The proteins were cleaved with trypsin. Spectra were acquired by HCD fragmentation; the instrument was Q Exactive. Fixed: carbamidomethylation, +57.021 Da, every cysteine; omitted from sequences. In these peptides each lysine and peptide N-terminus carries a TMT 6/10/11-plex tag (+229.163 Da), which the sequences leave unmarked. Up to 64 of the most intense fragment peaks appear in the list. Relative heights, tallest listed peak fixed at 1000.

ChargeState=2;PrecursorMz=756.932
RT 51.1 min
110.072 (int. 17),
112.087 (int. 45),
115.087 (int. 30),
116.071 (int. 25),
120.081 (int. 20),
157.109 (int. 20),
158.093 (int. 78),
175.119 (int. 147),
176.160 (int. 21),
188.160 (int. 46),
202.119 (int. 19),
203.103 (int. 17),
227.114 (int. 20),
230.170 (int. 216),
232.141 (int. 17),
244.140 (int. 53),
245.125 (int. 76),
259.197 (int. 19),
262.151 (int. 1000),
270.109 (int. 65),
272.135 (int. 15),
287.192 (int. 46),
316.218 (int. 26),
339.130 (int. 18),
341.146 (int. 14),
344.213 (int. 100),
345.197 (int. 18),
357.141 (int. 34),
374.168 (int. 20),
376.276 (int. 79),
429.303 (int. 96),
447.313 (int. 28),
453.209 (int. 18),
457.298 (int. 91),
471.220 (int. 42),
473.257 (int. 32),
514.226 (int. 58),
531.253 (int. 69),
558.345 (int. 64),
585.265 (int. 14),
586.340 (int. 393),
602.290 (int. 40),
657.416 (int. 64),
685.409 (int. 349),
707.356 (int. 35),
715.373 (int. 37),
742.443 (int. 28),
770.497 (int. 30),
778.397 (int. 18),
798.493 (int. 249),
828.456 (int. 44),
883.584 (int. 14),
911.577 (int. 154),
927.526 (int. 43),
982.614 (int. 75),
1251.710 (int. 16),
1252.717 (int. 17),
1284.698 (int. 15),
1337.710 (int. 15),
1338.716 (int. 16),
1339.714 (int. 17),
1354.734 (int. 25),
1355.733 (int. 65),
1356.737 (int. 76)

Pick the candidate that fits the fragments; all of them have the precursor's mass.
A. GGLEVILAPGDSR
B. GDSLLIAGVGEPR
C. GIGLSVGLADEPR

Answer: A
Matches among the b and y ions: 16 for A, 2 for B and 4 for C.

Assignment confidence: almost certain, 99%
Assigned peaks: y2 at 262.151, b4 at 586.340, b5 at 685.409, b6 at 798.493, whole tag at 230.170, b7 at 911.577, y1 at 175.119, b2 at 344.213, a3 at 429.303, b3 at 457.298, y1-NH3 at 158.093, y2-NH3 at 245.125, b8 at 982.614, y5 at 531.253, int. PGD at 270.109, a4 at 558.345, a5 at 657.416, y5-NH3 at 514.226, y2-H2O at 244.140, b1 at 287.192, R-NH3 immonium at 112.087, y8 at 828.456, y9 at 927.526, y6 at 602.290, y7 at 715.373, int. PGDS at 357.141, a6 at 770.497, a2 at 316.218, y1-H2O at 157.109, a1 at 259.197, b11 iso1 at 1252.717, b11 at 1251.710, int. APGD at 341.146, y6-NH3 at 585.265, a7 at 883.584